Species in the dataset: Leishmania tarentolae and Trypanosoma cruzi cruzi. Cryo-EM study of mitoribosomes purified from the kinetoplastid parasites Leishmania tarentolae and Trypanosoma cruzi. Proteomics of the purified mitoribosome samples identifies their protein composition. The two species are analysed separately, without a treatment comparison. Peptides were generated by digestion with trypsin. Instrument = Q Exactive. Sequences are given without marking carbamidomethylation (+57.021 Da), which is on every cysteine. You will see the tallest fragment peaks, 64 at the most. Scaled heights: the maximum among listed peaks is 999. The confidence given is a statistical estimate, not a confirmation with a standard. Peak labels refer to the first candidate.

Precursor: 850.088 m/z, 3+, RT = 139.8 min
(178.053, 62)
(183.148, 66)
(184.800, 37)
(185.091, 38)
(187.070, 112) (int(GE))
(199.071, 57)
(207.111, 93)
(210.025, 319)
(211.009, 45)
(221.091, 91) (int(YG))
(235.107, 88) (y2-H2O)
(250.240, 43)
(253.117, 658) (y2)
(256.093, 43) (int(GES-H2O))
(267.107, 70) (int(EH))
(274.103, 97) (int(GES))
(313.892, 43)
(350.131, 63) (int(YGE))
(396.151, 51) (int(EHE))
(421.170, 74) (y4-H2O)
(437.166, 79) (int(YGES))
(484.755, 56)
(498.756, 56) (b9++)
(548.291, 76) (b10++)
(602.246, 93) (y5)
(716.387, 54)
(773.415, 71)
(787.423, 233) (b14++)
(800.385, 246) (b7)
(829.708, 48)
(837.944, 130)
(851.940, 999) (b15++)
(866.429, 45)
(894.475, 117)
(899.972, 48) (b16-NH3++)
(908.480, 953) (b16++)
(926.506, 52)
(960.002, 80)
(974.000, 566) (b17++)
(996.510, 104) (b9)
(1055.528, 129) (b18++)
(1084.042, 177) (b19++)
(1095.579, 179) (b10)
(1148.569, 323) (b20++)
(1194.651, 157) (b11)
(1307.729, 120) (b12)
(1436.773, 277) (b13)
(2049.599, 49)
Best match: TAIRDENPVVVLEHELMYGESF
Estimated confidence: 0.99
Molecular formula: C113H174N28O37S
Intensity explained: 80%
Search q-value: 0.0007
Precursor neutral mass: 2547.242 Da
Termini: one end was not made by the enzyme
Stretches of unproven order: T1-N7, P8-V9, S21-F22